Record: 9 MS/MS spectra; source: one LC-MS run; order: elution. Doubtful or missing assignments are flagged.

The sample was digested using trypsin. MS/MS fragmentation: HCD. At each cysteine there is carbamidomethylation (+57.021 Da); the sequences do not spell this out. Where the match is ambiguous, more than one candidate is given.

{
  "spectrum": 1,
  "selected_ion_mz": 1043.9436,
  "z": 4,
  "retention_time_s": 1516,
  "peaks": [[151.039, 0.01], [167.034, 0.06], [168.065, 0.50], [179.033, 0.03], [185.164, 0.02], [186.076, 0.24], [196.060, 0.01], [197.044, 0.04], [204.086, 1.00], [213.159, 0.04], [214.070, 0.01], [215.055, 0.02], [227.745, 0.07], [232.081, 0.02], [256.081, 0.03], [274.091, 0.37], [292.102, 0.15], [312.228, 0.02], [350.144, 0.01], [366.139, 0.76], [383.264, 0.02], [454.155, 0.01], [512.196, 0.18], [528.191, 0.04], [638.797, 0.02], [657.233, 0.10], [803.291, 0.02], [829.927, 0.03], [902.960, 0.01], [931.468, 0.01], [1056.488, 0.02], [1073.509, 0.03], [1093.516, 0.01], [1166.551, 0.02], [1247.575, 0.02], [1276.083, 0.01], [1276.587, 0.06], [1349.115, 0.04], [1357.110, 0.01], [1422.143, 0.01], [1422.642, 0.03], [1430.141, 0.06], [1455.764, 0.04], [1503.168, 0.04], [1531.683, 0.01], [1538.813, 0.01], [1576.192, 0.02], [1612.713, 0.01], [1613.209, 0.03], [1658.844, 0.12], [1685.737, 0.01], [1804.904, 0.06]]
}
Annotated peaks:
ion	m/z
y_10	1073.509
b_2	213.159
b_3	312.228
b_4	383.264
y_10-NH3	1056.488
a_2	185.164
ox HexNAc-2H2O	168.065
ox HexNAc-H2O	186.076
ox HexNAc	204.086
ox NeuAc-H2O	274.091
ox NeuAc	292.102
ox HexHexNAc	366.139
ox HexHexNAcFuc	512.196
ox Hex2HexNAc	528.191
ox HexHexNAcNeuAc	657.233
Y1(2+)	829.927
Y1+Fuc(2+)	902.960
Y2(2+)	931.468
Y4(2+)	1093.516
Y0	1455.764
Y1	1658.844
Y1+Fuc	1804.904
Proposed peptides:
1. VLVAPPSEEAN(+2715.96)TTK via the M+1 peak (90%)

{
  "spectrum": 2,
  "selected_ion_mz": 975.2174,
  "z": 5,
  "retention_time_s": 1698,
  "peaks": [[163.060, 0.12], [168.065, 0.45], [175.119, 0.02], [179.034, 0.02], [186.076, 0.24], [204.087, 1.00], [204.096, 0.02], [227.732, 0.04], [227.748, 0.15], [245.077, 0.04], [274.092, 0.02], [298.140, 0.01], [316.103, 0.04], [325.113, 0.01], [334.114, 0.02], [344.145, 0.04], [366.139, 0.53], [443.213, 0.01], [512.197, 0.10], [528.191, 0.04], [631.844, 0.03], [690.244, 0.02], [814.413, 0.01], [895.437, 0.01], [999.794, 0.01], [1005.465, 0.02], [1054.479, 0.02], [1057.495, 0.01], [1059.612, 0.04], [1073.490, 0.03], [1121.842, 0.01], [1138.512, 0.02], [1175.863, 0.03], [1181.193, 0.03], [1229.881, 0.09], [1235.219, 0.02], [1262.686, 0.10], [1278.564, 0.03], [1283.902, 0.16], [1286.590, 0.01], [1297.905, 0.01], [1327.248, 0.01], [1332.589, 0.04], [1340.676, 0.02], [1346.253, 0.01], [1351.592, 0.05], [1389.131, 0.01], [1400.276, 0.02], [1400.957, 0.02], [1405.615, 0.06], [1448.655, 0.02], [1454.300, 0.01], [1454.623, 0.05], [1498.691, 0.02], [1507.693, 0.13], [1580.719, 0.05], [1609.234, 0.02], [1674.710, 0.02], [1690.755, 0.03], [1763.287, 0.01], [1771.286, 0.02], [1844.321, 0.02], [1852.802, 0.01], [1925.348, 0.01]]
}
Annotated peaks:
ion	m/z
y_1	175.119
b_2	245.077
b_3	344.145
b_4	443.213
b_14	1674.710
ox HexNAc-2H2O	168.065
ox HexNAc-H2O	186.076
ox HexNAc	204.087
ox HexHexNAc	366.139
ox HexHexNAcFuc	512.197
ox Hex2HexNAc	528.191
Y1(3+)	1005.465
Y2+Fuc(3+)	1121.842
Y4(3+)	1181.193
Y5(3+)	1235.219
Y1(2+)	1507.693
Y1+Fuc(2+)	1580.719
Y2(2+)	1609.234
Y4(2+)	1771.286
Proposed peptides:
1. EDVVFTCQVEHDSQPAITENHTVR, glycosylated (about 2061 Da of glycan, composition uncertain) (90%)

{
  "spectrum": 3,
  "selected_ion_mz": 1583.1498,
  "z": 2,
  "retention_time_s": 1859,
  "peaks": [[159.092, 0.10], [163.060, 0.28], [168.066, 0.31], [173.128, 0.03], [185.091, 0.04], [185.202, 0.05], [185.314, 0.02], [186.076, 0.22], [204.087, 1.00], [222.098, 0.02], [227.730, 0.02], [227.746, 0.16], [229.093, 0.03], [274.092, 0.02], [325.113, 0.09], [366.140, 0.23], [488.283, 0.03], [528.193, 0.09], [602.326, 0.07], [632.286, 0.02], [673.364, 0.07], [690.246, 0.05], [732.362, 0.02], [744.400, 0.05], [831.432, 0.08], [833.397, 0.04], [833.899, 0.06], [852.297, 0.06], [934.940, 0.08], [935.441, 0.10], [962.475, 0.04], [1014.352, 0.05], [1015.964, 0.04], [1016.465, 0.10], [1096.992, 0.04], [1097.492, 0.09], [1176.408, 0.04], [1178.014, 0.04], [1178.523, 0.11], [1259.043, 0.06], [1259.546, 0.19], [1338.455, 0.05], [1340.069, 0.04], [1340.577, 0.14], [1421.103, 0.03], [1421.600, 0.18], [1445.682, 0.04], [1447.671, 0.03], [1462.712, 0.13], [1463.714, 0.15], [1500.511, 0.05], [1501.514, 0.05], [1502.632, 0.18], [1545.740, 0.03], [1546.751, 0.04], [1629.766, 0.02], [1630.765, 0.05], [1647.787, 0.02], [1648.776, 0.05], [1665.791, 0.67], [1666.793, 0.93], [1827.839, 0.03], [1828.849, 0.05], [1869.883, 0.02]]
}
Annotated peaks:
ion	m/z
y_4	488.283
y_5	602.326
y_6	673.364
y_7	744.400
y_8	831.432
y_9	962.475
b_5	632.286
a_2	173.128
ox HexNAc-2H2O	168.066
ox HexNAc-H2O	186.076
ox HexNAc	204.087
ox HexHexNAc	366.140
ox Hex2HexNAc	528.193
Y1(2+)	833.397
Y2(2+)	934.940
Y3(2+)	1015.964
Y4(2+)	1096.992
Y5(2+)	1178.014
Y0	1462.712
Y1	1665.791
int NN	229.093
immonium W	159.092
Y1(2+) M+1	833.899
Y2(2+) M+1	935.441
Y4(2+) M+1	1097.492
Y0 M+1	1463.714
Y1 M+1	1666.793
Proposed peptides:
1. SLWN(+1702.58)MSAANNNIK (90%)

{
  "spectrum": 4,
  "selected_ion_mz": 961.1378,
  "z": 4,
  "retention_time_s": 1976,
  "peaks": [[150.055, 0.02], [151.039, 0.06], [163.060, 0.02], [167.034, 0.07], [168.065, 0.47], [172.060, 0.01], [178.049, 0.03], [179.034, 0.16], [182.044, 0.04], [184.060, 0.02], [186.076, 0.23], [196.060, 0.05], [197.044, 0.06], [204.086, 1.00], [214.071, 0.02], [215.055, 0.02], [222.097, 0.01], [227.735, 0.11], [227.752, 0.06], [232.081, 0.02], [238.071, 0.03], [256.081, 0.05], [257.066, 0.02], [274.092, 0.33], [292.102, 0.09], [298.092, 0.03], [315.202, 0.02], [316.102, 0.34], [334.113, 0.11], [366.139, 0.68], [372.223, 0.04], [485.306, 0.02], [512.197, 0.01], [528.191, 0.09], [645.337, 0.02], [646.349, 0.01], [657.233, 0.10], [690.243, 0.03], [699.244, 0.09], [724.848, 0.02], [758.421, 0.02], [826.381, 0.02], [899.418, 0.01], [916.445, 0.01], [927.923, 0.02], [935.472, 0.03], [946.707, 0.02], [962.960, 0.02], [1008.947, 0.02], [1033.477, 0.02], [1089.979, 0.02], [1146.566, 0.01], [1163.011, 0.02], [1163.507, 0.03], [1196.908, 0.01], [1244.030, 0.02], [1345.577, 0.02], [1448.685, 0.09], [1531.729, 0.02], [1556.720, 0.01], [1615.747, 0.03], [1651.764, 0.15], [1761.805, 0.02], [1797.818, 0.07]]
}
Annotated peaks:
ion	m/z
y_3	315.202
y_4	372.223
y_5	485.306
y_6	645.337
y_7	758.421
y_9	1033.477
y_10	1146.566
ox HexNAc-2H2O	168.065
ox HexNAc-H2O	186.076
ox HexNAc	204.086
ox NeuAc-H2O	274.092
ox NeuAc	292.102
ox HexHexNAc	366.139
ox HexHexNAcFuc	512.197
ox Hex2HexNAc	528.191
ox HexHexNAcNeuAc	657.233
Y0(2+)	724.848
Y1(2+)	826.381
Y1+Fuc(2+)	899.418
Y2(2+)	927.923
Y3(2+)	1008.947
Y4(2+)	1089.979
Y0	1448.685
Y1	1651.764
Y1+Fuc	1797.818
Proposed peptides:
1. N(+2391.86)STLCDLCIGPAK via the M+1 peak (90%)

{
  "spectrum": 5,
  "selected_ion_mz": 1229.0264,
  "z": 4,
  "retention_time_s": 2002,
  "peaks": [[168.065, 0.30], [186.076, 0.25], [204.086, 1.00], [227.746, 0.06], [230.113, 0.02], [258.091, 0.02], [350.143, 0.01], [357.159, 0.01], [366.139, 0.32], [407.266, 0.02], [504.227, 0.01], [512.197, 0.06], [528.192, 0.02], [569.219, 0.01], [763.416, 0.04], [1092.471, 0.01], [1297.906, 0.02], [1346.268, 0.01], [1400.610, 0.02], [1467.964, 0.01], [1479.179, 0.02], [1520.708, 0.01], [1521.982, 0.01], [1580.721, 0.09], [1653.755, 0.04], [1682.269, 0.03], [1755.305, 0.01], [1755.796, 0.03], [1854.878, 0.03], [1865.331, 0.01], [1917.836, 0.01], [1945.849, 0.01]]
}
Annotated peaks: none
Proposed peptides: unassigned

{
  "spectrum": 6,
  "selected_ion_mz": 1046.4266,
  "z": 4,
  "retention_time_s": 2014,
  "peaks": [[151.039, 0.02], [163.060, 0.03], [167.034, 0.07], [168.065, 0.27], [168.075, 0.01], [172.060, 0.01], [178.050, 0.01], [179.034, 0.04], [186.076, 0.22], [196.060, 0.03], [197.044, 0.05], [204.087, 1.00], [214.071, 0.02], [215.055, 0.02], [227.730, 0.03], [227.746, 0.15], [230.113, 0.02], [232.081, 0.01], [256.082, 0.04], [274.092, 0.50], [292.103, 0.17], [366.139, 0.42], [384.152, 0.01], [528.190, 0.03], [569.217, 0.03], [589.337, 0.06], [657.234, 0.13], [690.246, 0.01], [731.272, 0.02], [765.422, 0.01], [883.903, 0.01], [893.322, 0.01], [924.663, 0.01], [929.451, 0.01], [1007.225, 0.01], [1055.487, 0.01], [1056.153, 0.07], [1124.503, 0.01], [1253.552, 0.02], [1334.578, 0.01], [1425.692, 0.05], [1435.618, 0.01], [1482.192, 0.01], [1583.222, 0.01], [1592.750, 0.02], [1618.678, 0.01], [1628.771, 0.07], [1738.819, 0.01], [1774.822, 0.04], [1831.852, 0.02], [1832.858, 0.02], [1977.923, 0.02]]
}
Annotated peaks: none
Proposed peptides: unidentified

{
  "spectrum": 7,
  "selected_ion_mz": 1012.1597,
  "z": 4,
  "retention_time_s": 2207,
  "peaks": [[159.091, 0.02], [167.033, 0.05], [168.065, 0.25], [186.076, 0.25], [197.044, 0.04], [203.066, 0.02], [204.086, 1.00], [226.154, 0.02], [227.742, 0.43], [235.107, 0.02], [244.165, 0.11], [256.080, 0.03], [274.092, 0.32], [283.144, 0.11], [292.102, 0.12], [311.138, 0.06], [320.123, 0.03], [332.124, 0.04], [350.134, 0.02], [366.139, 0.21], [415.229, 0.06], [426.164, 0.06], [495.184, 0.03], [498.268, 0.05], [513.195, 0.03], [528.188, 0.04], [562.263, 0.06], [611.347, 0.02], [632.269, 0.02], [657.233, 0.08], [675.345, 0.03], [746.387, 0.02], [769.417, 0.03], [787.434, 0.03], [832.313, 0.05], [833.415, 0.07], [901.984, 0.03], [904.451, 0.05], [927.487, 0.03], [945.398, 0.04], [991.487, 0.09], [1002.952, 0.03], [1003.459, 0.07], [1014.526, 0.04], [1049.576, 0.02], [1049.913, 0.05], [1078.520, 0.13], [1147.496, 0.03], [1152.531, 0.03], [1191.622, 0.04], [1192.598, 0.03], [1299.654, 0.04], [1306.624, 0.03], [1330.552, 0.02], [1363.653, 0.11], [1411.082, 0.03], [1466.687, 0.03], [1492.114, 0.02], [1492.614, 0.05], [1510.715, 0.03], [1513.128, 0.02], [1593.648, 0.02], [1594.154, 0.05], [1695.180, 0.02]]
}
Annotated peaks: none
Proposed peptides: no confident match

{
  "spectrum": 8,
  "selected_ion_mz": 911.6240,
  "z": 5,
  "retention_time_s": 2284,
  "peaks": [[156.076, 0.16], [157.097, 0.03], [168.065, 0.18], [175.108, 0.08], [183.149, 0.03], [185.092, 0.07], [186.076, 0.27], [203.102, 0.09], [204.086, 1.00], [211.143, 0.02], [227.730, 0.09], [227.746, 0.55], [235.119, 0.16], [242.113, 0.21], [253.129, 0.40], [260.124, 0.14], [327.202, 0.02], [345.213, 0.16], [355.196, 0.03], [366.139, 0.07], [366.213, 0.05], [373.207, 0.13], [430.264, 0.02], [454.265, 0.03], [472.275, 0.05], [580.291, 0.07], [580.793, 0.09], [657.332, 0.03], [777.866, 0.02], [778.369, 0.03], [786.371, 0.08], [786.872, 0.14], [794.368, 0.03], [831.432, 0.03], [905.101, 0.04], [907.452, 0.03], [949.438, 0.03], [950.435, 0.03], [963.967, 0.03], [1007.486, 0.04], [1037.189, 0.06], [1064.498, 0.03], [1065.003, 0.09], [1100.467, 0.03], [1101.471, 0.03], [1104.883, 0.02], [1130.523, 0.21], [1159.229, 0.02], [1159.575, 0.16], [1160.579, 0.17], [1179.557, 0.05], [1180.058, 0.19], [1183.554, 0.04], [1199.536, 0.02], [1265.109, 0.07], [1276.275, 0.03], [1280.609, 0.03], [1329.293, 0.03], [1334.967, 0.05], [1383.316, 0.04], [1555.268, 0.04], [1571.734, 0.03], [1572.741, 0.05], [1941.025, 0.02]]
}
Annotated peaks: none
Proposed peptides: no reliable match

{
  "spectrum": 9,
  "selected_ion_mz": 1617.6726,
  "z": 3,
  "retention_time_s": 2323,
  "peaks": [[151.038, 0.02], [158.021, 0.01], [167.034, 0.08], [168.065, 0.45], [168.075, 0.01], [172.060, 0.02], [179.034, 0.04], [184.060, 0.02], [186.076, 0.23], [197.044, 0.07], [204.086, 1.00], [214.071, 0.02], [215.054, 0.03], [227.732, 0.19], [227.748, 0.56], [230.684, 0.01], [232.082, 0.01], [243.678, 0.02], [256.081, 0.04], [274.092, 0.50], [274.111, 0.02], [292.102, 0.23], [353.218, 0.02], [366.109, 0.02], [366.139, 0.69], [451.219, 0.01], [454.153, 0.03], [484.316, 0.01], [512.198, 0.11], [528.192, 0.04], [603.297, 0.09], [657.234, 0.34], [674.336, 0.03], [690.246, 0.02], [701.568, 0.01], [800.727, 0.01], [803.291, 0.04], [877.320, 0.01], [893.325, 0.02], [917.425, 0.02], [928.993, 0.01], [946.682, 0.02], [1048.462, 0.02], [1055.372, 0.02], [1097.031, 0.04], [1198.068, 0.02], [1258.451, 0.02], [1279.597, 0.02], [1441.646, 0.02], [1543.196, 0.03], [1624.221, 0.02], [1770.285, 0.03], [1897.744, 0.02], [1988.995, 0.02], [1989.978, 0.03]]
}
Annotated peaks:
ion	m/z
y_5	603.297
y_6	674.336
y_8	917.425
y_9	1048.462
b_5	484.316
b_4-H2O	353.218
ox HexNAc-2H2O	168.065
ox HexNAc-H2O	186.076
ox HexNAc	204.086
ox NeuAc-H2O	274.092
ox NeuAc	292.102
ox HexHexNAc	366.139
ox HexHexNAcFuc	512.198
ox Hex2HexNAc	528.192
ox HexHexNAcNeuAc	657.234
Y2(2+)	1198.068
Y0	1988.995
Proposed peptides:
1. AVISLLNETMNEAPEETK carrying about 2862 Da of N-glycan of unsettled composition (90%)